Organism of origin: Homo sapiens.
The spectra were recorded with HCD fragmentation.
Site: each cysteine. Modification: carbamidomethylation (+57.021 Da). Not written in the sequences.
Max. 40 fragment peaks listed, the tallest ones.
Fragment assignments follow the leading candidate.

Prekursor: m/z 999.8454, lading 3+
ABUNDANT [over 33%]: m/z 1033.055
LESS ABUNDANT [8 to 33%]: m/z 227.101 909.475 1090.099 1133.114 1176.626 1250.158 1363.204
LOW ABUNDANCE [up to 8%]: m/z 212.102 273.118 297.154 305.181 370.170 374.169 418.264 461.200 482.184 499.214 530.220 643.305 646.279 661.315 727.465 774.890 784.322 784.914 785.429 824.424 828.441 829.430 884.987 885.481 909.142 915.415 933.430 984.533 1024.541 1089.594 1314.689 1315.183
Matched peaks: 305.181 -> y3 +SAK, 418.264 -> y4 +I, 727.465 -> y7 +PIV, 784.914 -> y15++, 828.441 -> y16++ +S, 884.987 -> y17++ +I, 984.533 -> y19++ +AQ, 1033.055 -> y20++ +P, 1089.594 -> y21++ +I, 1133.114 -> y22++ +S, 1176.626 -> y23++ +S, 1250.158 -> y24++ +F, 1314.689 -> y25++ +E, 1363.204 -> y26++ +P, 909.142 -> y26+++, 273.118 -> b3 +ASN, 370.170 -> b4 +P, 499.214 -> b5 +E, 646.279 -> b6 +F, 933.430 -> b9 +SSI, 1024.541 -> y20-NH3++, 482.184 -> b5-NH3, 915.415 -> b9-H2O, 212.102 -> int. NP, 227.101 -> int. PE, 297.154 -> int. PAQ, 374.169 -> int. PEF, 461.200 -> int. PEFS, 661.315 -> int. PEFSSI, 909.475 -> y26+++ isotope, 1090.099 -> y21++ isotope, 1315.183 -> y25++ isotope
Matches:
  ASNPEFSSIPAQISPEGRAAMEPIVISAK	secure, 99%
Mods: none | Chemical formula: C131H213N35O43S | Theoretical neutral mass: 2996.5277 Da | Precursor mass error: -4.5 ppm | Share of listed intensity explained: 92% | From protein: Talin-1 (TLN1, Q9Y490) | Measured neutral mass: 2996.514 Da | Stretches of unproven order: A1-N3, A11-Q12, P15-E22, P23-V25, S27-K29